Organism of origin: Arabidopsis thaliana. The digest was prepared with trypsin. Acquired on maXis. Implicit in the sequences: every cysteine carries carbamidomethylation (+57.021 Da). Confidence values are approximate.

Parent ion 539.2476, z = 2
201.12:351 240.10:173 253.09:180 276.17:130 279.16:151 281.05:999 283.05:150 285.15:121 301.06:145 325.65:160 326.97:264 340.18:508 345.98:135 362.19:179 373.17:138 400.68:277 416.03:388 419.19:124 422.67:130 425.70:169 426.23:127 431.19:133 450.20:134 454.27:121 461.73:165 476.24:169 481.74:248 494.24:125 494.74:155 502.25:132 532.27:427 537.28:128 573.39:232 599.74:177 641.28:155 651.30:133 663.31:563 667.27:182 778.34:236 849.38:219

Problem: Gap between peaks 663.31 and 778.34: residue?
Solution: gap=115.03; residue=aspartate (D); residue mass=115.03

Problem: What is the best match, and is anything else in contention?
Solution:
1) DLADMLEDR (99%)

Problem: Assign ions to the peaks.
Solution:
- y5, 663.31
- y4, 532.27
- a2, 201.12
- y8 2+, 481.74
- y6, 778.34
- y7, 849.38
- b6-H2O, 641.28
- y3, 419.19